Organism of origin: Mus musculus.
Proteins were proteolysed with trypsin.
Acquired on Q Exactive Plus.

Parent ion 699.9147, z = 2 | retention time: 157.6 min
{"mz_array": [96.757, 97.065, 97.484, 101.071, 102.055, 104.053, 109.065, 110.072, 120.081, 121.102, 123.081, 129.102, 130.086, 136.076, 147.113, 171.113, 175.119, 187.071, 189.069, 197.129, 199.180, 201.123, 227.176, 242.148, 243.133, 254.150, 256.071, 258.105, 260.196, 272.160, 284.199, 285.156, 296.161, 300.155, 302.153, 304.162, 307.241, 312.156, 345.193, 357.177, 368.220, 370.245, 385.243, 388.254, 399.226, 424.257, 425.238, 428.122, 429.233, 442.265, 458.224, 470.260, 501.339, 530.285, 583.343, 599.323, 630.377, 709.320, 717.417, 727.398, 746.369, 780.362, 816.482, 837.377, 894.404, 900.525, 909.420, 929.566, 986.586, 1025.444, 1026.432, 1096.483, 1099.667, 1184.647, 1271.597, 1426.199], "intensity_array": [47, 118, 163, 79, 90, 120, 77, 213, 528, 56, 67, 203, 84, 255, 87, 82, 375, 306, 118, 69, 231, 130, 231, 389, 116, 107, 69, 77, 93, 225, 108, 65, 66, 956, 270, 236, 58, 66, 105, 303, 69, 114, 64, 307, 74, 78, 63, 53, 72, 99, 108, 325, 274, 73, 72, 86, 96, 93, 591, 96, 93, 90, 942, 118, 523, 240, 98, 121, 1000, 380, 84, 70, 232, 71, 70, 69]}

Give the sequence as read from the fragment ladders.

From precursor m/z 699.9147 and charge 2+, the neutral mass comes to 1397.815 Da.

y-ion ladder, read starting at the C-terminus, from H2O plus a proton (19.018):
y1 147.113: +128.095 = K
y2 260.196: +113.083 = L/I
y3 388.254: +128.058 = Q
y4 501.339: +113.085 = L/I
y5 630.377: +129.038 = E
y6 717.417: +87.040 = S
y7 816.482: +99.065 = V
y8 929.566: +113.084 = L/I
y9 986.586: +57.020 = G
y10 1099.667: +113.081 = L/I
Step from the final y ion to the whole peptide (MH+): 299.16 = a gap consistent with L/I + W

b series (read from the N-terminus; start 1.007, a proton):
b ion 187.071: +186.064 = a gap consistent with W, or A + D, or E + G
b ion 300.155: +113.084 = L/I
b ion 470.260: +170.105 = a gap consistent with A + V, or G + L/I
b ion 583.343: +113.083 = L/I

Partial sequence: [186.064]LLGLVSELQLK. Read L as L or I.

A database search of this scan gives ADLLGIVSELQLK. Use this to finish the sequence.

186.064: AD, 186.064 by calculation
The whole peptide comes to 1397.813 Da, against 1397.815 measured.

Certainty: almost certain, 99%
Fragment assignments:
986.59 → y9
300.16 → b3
816.48 → y7
717.42 → y6
242.15 → internal-LQ
470.26 → b5
388.25 → y3
187.07 → b2
501.34 → y4
1099.67 → y10
199.18 → internal-LL-CO
227.18 → internal-LL
272.16 → a3
129.10 → y1-H2O
929.57 → y8
243.13 → internal-EL
370.25 → y3-H2O
458.22 → internal-SELQ
442.27 → a5
630.38 → y5
260.20 → y2
102.06 → E immonium
147.11 → y1
130.09 → y1-NH3
171.11 → internal-LG
101.07 → Q immonium
399.23 → internal-DLLG
583.34 → b6
429.23 → internal-IVSE